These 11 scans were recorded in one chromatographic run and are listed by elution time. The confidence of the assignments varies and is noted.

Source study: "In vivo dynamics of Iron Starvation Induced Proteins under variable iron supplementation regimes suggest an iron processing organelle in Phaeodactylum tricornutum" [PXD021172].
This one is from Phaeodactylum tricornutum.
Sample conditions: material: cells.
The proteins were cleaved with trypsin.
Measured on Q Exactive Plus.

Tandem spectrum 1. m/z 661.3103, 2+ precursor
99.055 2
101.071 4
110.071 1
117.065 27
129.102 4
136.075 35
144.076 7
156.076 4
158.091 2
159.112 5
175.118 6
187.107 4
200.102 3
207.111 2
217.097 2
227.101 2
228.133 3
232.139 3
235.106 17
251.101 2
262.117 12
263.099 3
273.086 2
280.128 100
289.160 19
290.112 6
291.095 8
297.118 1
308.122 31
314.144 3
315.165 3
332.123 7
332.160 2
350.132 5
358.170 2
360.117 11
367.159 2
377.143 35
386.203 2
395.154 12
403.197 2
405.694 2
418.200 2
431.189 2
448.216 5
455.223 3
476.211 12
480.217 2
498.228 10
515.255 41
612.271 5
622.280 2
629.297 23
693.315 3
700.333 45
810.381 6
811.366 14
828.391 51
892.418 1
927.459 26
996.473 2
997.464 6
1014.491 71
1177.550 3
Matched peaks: 101.071 Q immonium | 117.065 a1 | 136.075 Y immonium | 158.091 y1-NH3 | 159.112 int SV-CO | 175.118 y1 | 187.107 int SV | 200.102 int QA | 227.101 int PE | 228.133 int VQ | 232.139 y2 | 251.101 int YS | 280.128 a2 | 289.160 y3 | 290.112 b2-H2O | 308.122 b2 | 314.144 int QAN | 315.165 int SVQ | 367.159 a3 | 377.143 b3-H2O | 386.203 int SVQA | 395.154 b3 | 405.694 y8-H2O^2 | 418.200 y4 | 455.223 y9-H2O^2 | 476.211 b4-H2O | 498.228 y5-NH3 | 515.255 y5 | 612.271 y6-NH3 | 622.280 b5 | 629.297 y6 | 693.315 b6 | 700.333 y7 | 810.381 y8-H2O | 811.366 y8-NH3 | 828.391 y8 | 927.459 y9 | 996.473 y10-H2O | 997.464 y10-NH3 | 1014.491 y10 | 1177.550 y11
Call: [+57.0215]-SYSVQANPEGGR - 0.80
Precursor neutral mass: 1320.606 Da

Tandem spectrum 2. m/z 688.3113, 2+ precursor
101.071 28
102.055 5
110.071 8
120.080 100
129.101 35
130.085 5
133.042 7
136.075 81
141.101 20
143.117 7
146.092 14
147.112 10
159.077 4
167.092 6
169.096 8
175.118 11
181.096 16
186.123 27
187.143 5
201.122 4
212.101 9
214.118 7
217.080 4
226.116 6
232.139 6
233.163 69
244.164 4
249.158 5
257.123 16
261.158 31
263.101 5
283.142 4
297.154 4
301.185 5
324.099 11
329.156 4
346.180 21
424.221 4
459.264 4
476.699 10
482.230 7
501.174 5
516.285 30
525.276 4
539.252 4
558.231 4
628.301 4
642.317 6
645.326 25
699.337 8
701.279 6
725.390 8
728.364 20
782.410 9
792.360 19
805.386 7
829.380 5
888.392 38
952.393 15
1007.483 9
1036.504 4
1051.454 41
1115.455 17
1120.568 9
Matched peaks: -
Call: no peptide assigned
Precursor neutral mass: 1374.608 Da

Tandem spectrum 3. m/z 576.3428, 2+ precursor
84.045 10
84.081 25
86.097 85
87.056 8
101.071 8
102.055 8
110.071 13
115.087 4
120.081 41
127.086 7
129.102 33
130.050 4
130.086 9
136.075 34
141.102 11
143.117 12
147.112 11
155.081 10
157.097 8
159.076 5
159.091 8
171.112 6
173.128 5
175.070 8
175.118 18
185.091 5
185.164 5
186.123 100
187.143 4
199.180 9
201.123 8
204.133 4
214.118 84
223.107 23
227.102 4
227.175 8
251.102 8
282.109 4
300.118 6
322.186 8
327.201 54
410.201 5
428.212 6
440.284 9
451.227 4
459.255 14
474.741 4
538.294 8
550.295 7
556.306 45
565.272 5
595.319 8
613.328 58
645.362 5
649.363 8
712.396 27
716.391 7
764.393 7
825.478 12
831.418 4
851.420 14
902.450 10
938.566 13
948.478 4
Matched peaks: 84.081 K-NH3 immonium | 86.097 L/I immonium | 87.056 a1 | 127.086 int GP-CO | 129.102 y1-H2O | 130.086 y1-NH3 | 147.112 y1 | 155.081 int GP | 157.097 int VG | 159.076 int GT | 186.123 a2 | 199.180 int LL-CO | 204.133 y2 | 214.118 b2 | 227.175 int LL | 327.201 b3 | 410.201 int PPGTG | 440.284 b4 | 459.255 y5 | 538.294 y6-H2O | 556.306 y6 | 595.319 y7-H2O | 613.328 y7 | 712.396 y8 | 825.478 y9 | 938.566 y10
Call: [+57.0215]-GVLLVGPPGTGK - 0.70
Precursor neutral mass: 1150.671 Da

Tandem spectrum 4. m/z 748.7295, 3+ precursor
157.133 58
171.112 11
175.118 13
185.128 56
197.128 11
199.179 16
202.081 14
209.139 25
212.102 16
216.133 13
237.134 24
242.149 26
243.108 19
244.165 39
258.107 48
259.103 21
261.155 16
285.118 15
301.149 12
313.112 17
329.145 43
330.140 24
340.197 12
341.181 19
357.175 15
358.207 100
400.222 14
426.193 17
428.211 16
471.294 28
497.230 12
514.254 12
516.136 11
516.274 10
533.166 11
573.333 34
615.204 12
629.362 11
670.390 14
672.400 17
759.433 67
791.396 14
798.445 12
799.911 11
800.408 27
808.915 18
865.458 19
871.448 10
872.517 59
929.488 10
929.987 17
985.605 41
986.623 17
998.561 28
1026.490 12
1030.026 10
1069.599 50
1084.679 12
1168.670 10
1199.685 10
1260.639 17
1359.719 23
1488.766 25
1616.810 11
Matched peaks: 157.133 a2 | 185.128 b2 | 202.081 int SN | 212.102 int NP | 216.133 int SK | 242.149 int IQ | 243.108 int NGA | 244.165 y2 | 258.107 int QE | 259.103 int SNG | 330.140 int ASNG | 340.197 y3-H2O | 341.181 y3-NH3 | 358.207 y3 | 426.193 b5-NH3 | 497.230 b6-NH3 | 514.254 b6 | 533.166 int QEC[+57.0215]D | 573.333 y5 | 672.400 y6 | 759.433 y7 | 799.911 y14-H2O^2 | 800.408 y14-NH3^2 | 808.915 y14^2 | 865.458 y15^2 | 872.517 y8 | 929.488 y17^2 | 929.987 y17^2 M+1 | 985.605 y9 | 1030.026 y19^2 | 1199.685 y11 | 1359.719 y12 | 1488.766 y13 | 1616.810 y14
Call: LASNGAIQEC[+57.0215]DVILSVSKNPK isolated at M+1 - 0.99
Modifications: carbamidomethylation on C10; Formula: C95H163N27O33S; Calculated mass: 2242.1627 Da; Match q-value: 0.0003; Precursor neutral mass: 2243.167 Da (M+1 peak)

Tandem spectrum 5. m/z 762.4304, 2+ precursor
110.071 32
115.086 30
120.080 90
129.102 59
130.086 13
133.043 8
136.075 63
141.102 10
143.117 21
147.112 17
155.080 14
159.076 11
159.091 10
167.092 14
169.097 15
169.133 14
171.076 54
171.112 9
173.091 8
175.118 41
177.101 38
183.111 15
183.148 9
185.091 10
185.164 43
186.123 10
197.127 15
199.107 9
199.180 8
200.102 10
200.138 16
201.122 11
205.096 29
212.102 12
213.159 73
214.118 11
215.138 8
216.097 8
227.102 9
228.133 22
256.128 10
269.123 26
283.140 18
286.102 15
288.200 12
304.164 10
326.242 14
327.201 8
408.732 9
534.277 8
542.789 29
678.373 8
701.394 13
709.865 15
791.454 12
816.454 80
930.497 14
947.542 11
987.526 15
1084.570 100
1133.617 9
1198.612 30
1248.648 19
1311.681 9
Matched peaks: 175.118 y1 | 185.164 a2 | 213.159 b2 | 269.123 int NPG | 326.242 b3 | 408.732 y8^2 | 534.277 y11-NH3^2 | 542.789 y11^2 | 701.394 y7-H2O | 816.454 y8 | 930.497 y9 | 987.526 y10 | 1084.570 y11 | 1198.612 y12
Call: VLINPGNPSGTVLSR - 0.99
Modifications: none; Formula: C66H114N20O21; Calculated mass: 1522.8467 Da; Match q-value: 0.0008; Precursor neutral mass: 1522.846 Da

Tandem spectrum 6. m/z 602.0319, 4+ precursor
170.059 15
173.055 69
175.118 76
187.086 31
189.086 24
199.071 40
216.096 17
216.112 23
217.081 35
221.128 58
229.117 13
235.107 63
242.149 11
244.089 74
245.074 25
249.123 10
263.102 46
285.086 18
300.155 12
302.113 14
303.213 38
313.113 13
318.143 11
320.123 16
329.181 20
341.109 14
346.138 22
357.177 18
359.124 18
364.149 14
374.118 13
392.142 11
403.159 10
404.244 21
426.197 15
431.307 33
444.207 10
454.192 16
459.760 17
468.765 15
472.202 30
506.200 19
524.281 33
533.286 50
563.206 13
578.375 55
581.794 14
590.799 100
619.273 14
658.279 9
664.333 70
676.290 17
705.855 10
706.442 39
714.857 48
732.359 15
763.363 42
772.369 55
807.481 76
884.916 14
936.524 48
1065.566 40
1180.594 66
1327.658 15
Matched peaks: 173.055 b2 | 175.118 y1 | 189.086 int DT-CO | 199.071 int DT-H2O | 216.096 a3 | 217.081 int DT | 221.128 int TF-CO | 229.117 int ID | 235.107 int DF-CO | 242.149 int GAI | 244.089 b3 | 245.074 int DE | 249.123 int TF | 263.102 int DF | 300.155 int AID | 302.113 int WD | 303.213 y2 | 320.123 int DFG | 329.181 a4 | 346.138 int DTF-H2O | 357.177 b4 | 364.149 int DTF | 374.118 int DEE | 392.142 int FDE | 403.159 int WDT | 404.244 y6^2 | 431.307 y3 | 444.207 a5 | 454.192 b5-H2O | 459.760 y7-H2O^2 | 468.765 y7^2 | 472.202 b5 | 506.200 int DFGW | 524.281 y8-H2O^2 | 533.286 y8^2 | 578.375 y4 | 581.794 y9-H2O^2 | 590.799 y9^2 | 619.273 b6 | 658.279 b7-H2O | 664.333 y10^2 | 676.290 b7 | 705.855 y11-H2O^2 | 714.857 y11^2 | 763.363 y12-H2O^2 | 772.369 y12^2 | 807.481 y6 | 884.916 y14-H2O^2 | 936.524 y7 | 1065.566 y8 | 1180.594 y9 | 1327.658 y10
Call: N[+0.9840]GAIDFGWDTFDEETQFKKR - 0.99
Modifications: deamidation on N1; Formula: C108H153N27O36; Calculated mass: 2404.0972 Da; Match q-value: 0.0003; Precursor neutral mass: 2404.098 Da

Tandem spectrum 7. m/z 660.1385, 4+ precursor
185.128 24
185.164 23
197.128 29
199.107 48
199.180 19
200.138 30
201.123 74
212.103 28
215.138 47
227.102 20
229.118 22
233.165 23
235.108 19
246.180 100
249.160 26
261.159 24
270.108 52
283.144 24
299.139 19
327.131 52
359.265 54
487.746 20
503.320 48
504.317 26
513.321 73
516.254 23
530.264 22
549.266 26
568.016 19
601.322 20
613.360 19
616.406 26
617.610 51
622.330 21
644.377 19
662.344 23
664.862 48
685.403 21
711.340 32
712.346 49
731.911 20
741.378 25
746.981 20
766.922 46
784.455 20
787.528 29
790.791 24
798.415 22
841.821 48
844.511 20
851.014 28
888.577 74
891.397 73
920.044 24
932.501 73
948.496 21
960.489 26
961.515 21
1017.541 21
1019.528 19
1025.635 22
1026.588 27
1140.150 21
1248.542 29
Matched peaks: 212.103 int GPG | 246.180 y2 | 270.108 int PGD | 327.131 int GPGD | 359.265 y3 | 504.317 y9-H2O^2 | 513.321 y9^2 | 530.264 int PGDFL | 664.862 b13^2 | 746.981 y14^2 | 787.528 y7 | 841.821 y24^3 | 851.014 y16^2 | 888.577 y8 | 1017.541 b20-H2O^2 | 1025.635 y9
Call: IGPGDFLVHHAIALGLHTTTLILVK isolated at M+1 - 0.90
Modifications: none; Formula: C124H202N32O31; Calculated mass: 2635.5214 Da; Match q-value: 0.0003; Precursor neutral mass: 2636.525 Da (M+1 peak)

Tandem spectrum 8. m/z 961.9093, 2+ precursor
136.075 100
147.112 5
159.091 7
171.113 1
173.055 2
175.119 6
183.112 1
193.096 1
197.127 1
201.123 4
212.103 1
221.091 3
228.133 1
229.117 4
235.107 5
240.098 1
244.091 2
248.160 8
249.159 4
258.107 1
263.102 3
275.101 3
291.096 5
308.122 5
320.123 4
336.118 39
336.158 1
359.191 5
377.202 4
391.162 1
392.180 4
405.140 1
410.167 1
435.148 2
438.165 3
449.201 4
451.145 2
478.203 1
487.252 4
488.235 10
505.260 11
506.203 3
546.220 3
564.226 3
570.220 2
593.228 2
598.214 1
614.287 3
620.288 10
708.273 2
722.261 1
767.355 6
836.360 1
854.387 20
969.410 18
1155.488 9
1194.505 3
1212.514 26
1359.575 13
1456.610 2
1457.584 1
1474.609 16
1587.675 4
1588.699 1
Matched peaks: 136.075 Y immonium | 147.112 y1 | 159.091 W immonium | 173.055 b2 | 193.096 int GY-CO | 201.123 int ID-CO | 221.091 int GY | 229.117 int ID | 235.107 int SF | 240.098 int QE-H2O | 244.091 int DQ | 248.160 y2 | 258.107 int QE | 263.102 int DF | 308.122 a3 | 320.123 int DFG | 336.118 b3 | 359.191 y3-H2O | 377.202 y3 | 391.162 int FDQ | 392.180 int YID | 449.201 b4 | 487.252 y4-H2O | 488.235 y4-NH3 | 505.260 y4 | 506.203 int DFGW | 546.220 b5-H2O | 564.226 b5 | 620.288 y5 | 767.355 y6 | 854.387 y7 | 969.410 y8 | 1155.488 y9 | 1194.505 y10-H2O | 1212.514 y10 | 1359.575 y11 | 1456.610 y12-H2O | 1457.584 y12-NH3 | 1474.609 y12
Call: N[+0.9840]GYIDFGWDSFDQETK - 0.98
Modifications: deamidation on N1; Formula: C87H115N19O31; Calculated mass: 1921.8006 Da; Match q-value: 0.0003; Precursor neutral mass: 1921.804 Da

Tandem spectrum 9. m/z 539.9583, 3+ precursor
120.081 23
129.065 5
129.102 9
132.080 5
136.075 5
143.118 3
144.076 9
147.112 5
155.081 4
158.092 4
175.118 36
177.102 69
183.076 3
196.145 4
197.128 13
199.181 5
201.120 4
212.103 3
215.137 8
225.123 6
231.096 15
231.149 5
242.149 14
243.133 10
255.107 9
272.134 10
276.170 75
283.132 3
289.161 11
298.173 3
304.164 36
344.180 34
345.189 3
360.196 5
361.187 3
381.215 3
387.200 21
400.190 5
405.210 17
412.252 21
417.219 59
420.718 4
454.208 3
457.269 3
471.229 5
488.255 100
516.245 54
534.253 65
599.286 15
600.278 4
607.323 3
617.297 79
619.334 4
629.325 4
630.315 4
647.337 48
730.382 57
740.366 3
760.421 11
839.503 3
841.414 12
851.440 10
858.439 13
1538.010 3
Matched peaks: 120.081 F immonium | 129.065 int AG | 158.092 y1-NH3 | 175.118 y1 | 177.102 a1 | 215.137 int EL-CO | 225.123 int EL-H2O | 231.096 int TE | 242.149 int LQ | 243.133 int EL | 272.134 y2-NH3 | 276.170 a2 | 289.161 y2 | 304.164 b2 | 344.180 int TEL | 360.196 y3 | 387.200 b3-H2O | 400.190 y4-NH3 | 405.210 b3 | 417.219 y4 | 420.718 y8-H2O^2 | 471.229 y5-NH3 | 488.255 y5 | 516.245 b4-H2O | 534.253 b4 | 599.286 y6-H2O | 607.323 y11^2 | 617.297 y6 | 629.325 b5-H2O | 647.337 b5 | 730.382 y7 | 760.421 b6 | 841.414 y8-NH3 | 858.439 y8
Call: [+57.0215]-FVTELLQLEAGANR - 0.75
Precursor neutral mass: 1616.853 Da

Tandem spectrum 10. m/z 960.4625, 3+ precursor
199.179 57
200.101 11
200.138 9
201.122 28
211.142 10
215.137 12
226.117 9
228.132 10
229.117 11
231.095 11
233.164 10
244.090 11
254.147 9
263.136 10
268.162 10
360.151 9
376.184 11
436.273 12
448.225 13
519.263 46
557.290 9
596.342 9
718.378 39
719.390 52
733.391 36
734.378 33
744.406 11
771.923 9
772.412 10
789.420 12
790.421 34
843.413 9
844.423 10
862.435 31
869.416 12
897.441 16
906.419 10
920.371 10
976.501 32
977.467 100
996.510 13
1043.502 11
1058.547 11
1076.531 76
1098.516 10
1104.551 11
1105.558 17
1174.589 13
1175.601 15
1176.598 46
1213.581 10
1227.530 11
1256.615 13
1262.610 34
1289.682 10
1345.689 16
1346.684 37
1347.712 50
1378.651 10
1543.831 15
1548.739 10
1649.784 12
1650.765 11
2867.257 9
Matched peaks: 199.179 a2 | 448.225 y3 | 519.263 y4 | 733.391 y6 | 844.423 y7-H2O | 862.435 y7 | 977.467 y8 | 1076.531 y9 | 1262.610 y10 | 1548.739 y13 | 1649.784 y14
Call: LIDDTDVM[+15.9949]NPVTTANWVDETIASWR isolated at M+1 - 0.85
Modifications: oxidation on M8; Formula: C125H192N32O44S; Calculated mass: 2877.3491 Da; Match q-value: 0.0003; Precursor neutral mass: 2878.366 Da (M+1 peak)

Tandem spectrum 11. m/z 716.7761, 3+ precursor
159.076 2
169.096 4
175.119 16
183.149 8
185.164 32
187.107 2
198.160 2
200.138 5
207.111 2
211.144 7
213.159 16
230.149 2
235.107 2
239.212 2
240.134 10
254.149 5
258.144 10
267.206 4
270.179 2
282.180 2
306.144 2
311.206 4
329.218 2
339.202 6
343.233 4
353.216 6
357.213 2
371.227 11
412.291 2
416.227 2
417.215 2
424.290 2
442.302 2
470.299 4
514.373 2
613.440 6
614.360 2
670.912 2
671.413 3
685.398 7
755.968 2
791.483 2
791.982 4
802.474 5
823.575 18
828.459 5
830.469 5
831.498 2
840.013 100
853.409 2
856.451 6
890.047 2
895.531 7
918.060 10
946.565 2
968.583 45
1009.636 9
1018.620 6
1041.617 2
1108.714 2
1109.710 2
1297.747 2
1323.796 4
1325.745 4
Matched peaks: 159.076 int TG | 169.096 int PA | 175.119 y1 | 183.149 int PI-CO | 185.164 a2 | 211.144 int PI | 213.159 b2 | 240.134 int PAA | 254.149 int GVP | 258.144 int VTG | 270.179 int IVG | 339.202 int VPAA | 343.233 a4 | 353.216 b4-H2O | 357.213 int VTGV | 371.227 b4 | 412.291 y7^2 | 442.302 a5 | 470.299 b5 | 514.373 y4 | 613.440 y5 | 670.912 y12^2 | 671.413 y12^2 M+1 | 755.968 y14^2 | 791.483 y15^2 | 823.575 y7 | 831.498 y16-NH3^2 | 840.013 y16^2 | 918.060 y18^2 | 968.583 y19^2 | 1018.620 b11 | 1297.747 a14 | 1323.796 y12-NH3 | 1325.745 b14
Call: IVTGVPAAVPIVGEPLVLILR, carrying a sodium ion in place of a proton (+21.982 Da) at an undetermined site - 0.90
Precursor neutral mass: 2147.306 Da